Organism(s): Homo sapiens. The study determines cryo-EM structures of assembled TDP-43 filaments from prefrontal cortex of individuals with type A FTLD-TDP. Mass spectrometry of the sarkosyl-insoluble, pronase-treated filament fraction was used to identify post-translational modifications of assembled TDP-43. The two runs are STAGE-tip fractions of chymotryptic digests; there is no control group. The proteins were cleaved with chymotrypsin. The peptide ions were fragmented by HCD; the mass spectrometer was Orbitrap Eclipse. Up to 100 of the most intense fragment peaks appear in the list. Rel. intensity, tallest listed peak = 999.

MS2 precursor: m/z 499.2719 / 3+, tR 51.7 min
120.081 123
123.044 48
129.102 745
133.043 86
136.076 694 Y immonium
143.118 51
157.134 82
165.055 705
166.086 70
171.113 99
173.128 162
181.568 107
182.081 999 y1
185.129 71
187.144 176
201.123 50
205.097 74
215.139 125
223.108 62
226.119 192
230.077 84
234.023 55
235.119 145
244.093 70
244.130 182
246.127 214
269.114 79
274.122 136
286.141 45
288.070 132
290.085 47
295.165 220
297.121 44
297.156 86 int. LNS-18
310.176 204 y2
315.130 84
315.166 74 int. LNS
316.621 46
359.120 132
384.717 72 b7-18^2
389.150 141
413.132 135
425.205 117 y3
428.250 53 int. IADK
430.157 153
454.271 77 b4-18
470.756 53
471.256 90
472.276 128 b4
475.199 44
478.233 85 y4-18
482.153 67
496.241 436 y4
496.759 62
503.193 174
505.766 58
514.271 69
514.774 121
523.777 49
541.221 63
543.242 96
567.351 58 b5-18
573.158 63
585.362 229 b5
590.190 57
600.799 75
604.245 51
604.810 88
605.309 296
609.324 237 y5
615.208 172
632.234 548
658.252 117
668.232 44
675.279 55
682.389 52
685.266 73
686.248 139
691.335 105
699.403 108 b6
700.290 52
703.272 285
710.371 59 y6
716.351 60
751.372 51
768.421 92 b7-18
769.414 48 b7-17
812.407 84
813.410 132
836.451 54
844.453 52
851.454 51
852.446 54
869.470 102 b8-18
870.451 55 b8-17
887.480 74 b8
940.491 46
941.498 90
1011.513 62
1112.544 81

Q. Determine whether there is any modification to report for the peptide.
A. No, none to report.

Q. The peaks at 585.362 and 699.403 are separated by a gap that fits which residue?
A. The gap equals 114.041 and corresponds to asparagine (N), which has a residue mass of 114.043.

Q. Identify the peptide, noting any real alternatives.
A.
- KTIELNSTIADKY - 0.99

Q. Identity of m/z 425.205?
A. m/z 425.205 is labelled y3, which refers to the last 3 residues (DKY), charge 1+.